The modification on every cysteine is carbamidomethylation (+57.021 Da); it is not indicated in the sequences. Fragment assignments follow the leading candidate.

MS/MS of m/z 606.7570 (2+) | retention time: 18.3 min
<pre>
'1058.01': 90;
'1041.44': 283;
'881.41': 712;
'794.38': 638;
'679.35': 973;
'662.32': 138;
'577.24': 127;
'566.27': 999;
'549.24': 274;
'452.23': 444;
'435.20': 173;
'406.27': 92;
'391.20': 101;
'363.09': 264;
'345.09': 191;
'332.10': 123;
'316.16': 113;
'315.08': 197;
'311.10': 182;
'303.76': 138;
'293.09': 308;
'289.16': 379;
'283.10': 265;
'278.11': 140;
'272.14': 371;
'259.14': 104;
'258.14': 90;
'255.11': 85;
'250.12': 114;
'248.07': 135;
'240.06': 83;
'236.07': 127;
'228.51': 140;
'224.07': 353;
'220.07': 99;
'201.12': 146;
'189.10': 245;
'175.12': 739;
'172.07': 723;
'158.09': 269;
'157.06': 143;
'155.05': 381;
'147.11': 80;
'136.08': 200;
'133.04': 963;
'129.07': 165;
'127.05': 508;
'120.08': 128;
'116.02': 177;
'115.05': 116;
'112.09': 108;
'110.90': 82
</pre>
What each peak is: Imm-R-NH3 = 112.09 | Imm-C(cam) = 133.04 | Imm-Y = 136.08 | b2-NH3 = 155.05 | y1-NH3 = 158.09 | b2 = 172.07 | y1 = 175.12 | int CS-CO = 220.07 | int CS = 248.07 | int NY-CO = 250.12 | y2-NH3 = 272.14 | int NY = 278.11 | y2 = 289.16 | b3-NH3 = 315.08 | b3 = 332.10 | int CSD-H2O = 345.09 | int CSD = 363.09 | int INY = 391.20 | y3-NH3 = 435.20 | y3 = 452.23 | y4-NH3 = 549.24 | y4 = 566.27 | y5-NH3 = 662.32 | y5 = 679.35 | y6 = 794.38 | y7 = 881.41 | y8 = 1041.44
Rank 1: GNCSDINYNR [99%]
Modified residues: only the fixed ones
Chemical formula: C47H73N17O19S
Monoisotopic mass: 1211.4989 Da
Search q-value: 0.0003
Stretches of unproven order: G1-N2

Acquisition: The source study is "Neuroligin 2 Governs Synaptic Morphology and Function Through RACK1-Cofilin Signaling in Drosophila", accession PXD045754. This sample is of Drosophila melanogaster origin. Recorded for this sample: extract: affinity pull-down. Cleavage enzyme: trypsin. Setup: Q Exactive, HCD.